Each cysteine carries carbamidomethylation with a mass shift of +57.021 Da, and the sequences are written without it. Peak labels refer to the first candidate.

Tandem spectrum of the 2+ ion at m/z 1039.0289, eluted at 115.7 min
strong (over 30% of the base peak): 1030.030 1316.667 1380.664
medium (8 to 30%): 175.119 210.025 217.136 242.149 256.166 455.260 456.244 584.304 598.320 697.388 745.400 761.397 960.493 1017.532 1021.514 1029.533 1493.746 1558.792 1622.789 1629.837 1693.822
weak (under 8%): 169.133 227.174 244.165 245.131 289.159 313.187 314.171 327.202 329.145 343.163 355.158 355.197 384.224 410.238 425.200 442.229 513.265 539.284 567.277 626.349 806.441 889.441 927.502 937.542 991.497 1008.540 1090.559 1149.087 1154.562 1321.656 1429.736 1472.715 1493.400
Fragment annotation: y1 +R = 175.119; y6 = 761.397; y8 +MV = 991.497; y9 +Y = 1154.562; y11 +PE = 1380.664; y12 +L = 1493.746; y13 +E = 1622.789; y14 +A = 1693.822; b3 +AAL = 256.166; b4 +Q = 384.224; b5 +A = 455.260; b6 +E = 584.304; b7 +L = 697.388; y8-CH4SO = 927.502; y11-CH4SO = 1316.667; y13-CH4SO = 1558.792; y14-CH4SO = 1629.837; b6-NH3 = 567.277; p-H2O++ = 1030.030; LQ internal = 242.149; ALQ internal = 313.187; AEL internal = 314.171; QAE internal = 329.145; LQAE internal = 442.229
Possible identities:
  AALQAELPEYMVPTQLM[Oxidation]R (prob. 0.80)
  AALQAELPEYM[Oxidation]VPTQLMR (prob. 0.20)
Too few site-determining ions to place the modification firmly.
Source protein: PvdL (pvdL, Q9I157)

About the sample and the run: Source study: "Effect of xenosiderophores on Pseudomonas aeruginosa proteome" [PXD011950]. Organism(s): Pseudomonas aeruginosa PAO1. Sample conditions: strain: PAO1; material: cell lysate; medium: iron-starvation medium. Proteins were digested with trypsin. The instrument in this experiment was Q Exactive.